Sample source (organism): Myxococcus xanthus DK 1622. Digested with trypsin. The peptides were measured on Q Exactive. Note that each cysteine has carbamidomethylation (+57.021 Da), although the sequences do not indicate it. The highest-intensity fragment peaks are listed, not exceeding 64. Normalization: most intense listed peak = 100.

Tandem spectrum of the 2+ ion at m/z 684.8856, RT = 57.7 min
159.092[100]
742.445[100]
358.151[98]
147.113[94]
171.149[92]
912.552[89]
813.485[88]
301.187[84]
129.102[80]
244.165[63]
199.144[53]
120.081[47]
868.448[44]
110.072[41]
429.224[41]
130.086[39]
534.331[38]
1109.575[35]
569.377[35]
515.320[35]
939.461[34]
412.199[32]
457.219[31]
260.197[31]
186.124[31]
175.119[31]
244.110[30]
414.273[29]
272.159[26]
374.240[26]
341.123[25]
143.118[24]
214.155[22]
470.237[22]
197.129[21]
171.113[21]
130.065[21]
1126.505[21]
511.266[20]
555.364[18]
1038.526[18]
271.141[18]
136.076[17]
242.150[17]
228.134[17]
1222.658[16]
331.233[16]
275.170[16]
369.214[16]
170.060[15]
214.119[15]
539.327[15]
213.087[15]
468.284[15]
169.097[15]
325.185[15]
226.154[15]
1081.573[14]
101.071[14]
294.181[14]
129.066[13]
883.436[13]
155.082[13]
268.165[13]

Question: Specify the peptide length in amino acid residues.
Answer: 13 residues in total.

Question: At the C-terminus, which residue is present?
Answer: K, lysine.

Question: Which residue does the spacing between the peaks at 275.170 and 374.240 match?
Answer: The match is valine (V): gap 99.070, residue mass 99.068.

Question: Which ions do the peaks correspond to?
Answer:
y1+: 147.113
y2+: 275.170
y3+: 374.240
y7+: 742.445
y8+: 813.485
y9+: 912.552
b2+: 244.110
b3+: 358.151
b4+: 457.219
b12+: 1222.658
y1-H2O+: 129.102
y1-NH3+: 130.086
b3-NH3+: 341.123
a4+: 429.224
int(VAP): 268.165
int(GNV): 271.141
int(ASI): 272.159
int(PASI): 369.214
int(PASIV): 468.284
immonium Q: 101.071
immonium W: 159.092

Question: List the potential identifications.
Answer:
#1 WGNVVAPASIVQK, probability 0.99

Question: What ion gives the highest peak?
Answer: Peak at m/z 159.092, assigned immonium W: the immonium ion of tryptophan.

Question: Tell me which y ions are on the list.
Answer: y1, y2, y3, y7, y8 and y9.

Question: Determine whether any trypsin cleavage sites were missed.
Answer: None were missed.